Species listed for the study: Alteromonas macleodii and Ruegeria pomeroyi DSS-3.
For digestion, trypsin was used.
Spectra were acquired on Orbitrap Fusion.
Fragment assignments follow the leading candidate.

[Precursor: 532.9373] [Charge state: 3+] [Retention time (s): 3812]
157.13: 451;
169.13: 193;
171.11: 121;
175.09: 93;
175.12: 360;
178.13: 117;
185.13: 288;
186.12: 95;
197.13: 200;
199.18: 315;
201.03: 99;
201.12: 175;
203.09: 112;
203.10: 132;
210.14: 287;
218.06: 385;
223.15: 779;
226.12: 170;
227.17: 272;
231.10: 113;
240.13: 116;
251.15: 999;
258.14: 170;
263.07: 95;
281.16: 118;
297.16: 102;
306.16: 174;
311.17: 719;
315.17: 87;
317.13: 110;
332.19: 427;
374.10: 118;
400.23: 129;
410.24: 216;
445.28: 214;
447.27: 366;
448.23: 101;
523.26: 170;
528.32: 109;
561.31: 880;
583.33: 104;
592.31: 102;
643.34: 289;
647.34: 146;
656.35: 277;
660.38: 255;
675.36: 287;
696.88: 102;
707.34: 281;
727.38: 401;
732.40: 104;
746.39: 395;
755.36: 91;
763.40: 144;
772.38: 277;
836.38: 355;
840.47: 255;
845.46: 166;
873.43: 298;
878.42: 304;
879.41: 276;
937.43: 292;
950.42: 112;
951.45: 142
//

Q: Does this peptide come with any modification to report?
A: Reportable modification: yes; oxidation on M10.

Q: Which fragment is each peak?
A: 223.15: a2, 251.15: b2, 258.14: y2-NH3, 281.16: b5++, 311.17: internal-PVN, 315.17: y3-NH3, 332.19: y3, 410.24: internal-PVNV, 445.28: y4, 447.27: b4, 528.32: y5-CH4SO, 561.31: b5, 592.31: y5, 643.34: y6-CH4SO, 660.38: b6, 707.34: y6, 772.38: y7-CH4SO, 836.38: y7, 873.43: y8-CH4SO, 937.43: y8

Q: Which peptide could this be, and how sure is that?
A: HIPVNVTEDM(+15.99)IGQK 99%
Likely co-fragmented peptide: GC(+57.02)VAGGLIC(+57.02)R, charge 2, m/z 531.76; its peaks: 175.12: y1, 218.06: b2, 317.13: b3, 675.36: y6, 746.39: y7, 845.46: y8